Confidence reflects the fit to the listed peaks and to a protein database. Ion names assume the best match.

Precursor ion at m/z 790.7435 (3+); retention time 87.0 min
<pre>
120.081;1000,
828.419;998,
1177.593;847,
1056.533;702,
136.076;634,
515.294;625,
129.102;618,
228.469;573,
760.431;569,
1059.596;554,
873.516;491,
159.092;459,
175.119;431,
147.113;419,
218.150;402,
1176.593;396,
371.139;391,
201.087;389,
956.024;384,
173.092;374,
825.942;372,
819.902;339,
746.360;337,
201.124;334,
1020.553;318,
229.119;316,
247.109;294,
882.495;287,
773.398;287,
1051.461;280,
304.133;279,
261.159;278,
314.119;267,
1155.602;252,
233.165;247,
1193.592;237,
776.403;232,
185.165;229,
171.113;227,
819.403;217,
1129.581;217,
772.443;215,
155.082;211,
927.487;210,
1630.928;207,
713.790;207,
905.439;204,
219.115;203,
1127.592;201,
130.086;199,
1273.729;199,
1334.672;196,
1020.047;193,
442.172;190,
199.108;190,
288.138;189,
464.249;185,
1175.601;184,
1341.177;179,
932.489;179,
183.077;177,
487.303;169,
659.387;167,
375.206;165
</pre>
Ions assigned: 147.113 y1; 218.150 y2; 776.403 y14++; 825.942 y15++; 882.495 y16++; 956.024 y17++; 1020.047 y19++; 201.087 b2; 819.403 b8; 129.102 y1-H2O; 130.086 y1-NH3; 201.124 y2-NH3; 183.077 b2-H2O; 314.119 b3-H2O; 371.139 b4-H2O; 442.172 b5-H2O; 173.092 a2; 304.133 a3; 120.081 imm(F); 1020.553 y19++ 13C
Putative peptide: EAMGAFIVFDVTRPATFEAVAK
Estimated probability: 90%
Formula: C109H168N26O31S | Calculated mass: 2369.2090 Da | Backbone bonds with an ion: 8 of 21 | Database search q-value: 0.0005 | Protein match: Ras-related protein Rab-38 (RAB38, P57729) | Location: 82-103 | Taxon: Homo sapiens | Precursor neutral mass: 2369.209 Da
Another precursor seems to contribute: TRGSIPTDVEVLPTETEIHNEPFLTLWLTQVERK [z=5] - 515.294 b5; 659.387 y5; 760.431 y6; 828.419 b8; 873.516 y7; 927.487 b9; 1056.533 b10; 1059.596 y8; 1155.602 b11; 1273.729 y10; 1630.928 y13

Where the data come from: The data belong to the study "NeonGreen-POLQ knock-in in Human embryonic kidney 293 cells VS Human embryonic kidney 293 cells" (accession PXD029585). The origin of the sample is Homo sapiens. Conditions of this sample: strain: HEK-293T; material: nuclear extract; extract: mNeonGreen-Trap immunoprecipitation. Protein cleavage by trypsin. Spectra were acquired by HCD fragmentation; the instrument was Orbitrap Exploris 480.